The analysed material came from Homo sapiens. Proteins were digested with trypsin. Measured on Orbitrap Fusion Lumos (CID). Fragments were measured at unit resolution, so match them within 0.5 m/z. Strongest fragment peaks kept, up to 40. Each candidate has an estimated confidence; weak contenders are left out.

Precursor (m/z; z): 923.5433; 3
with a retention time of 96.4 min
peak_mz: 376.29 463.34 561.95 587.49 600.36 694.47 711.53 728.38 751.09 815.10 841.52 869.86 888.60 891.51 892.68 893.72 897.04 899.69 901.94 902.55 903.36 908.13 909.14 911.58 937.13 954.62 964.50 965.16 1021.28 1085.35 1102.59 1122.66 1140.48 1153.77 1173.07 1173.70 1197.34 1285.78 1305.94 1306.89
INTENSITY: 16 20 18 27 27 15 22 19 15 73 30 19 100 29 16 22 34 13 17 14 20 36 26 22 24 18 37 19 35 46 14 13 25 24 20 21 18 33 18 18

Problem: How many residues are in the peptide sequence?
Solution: Number of residues: 17.

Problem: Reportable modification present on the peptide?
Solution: Yes. Modification(s): a TMT 6/10/11-plex tag on the N-terminus, a TMT 6/10/11-plex tag on K2 and a TMT 6/10/11-plex tag on K17.

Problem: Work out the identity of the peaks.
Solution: 815.10 = b10++, 1085.35 = b14++, 964.50 = b12++, 908.13 = b11++, 1021.28 = b13++, 841.52 = y5, 600.36 = y3, 587.49 = b6++, 1153.77 = b15++, 1173.70 = b6, 463.34 = y2, 728.38 = y4, 954.62 = y6, 1197.34 = b16++, 376.29 = y1, 694.47 = b8++, 751.09 = b9++, 1122.66 = y7-H2O

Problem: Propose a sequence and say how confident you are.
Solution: [TMT6plex]-EK[TMT6plex]DNIDITLQWLIQHSK[TMT6plex] [99%]

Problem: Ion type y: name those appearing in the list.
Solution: y1, y2, y3, y4, y5 and y6.

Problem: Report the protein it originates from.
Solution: ADP-ribosylation factor-like protein 8A (ARL8A, Q96BM9), residues 166 to 182; it is shared, with other genes numbering 1.

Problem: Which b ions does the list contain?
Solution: b6, b8, b9, b10, b11, b12, b13, b14, b15 and b16.

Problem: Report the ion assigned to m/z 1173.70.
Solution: m/z: 1173.70 | Ion: b6 | Description: the first 6 residues (EKDNID), charge 1+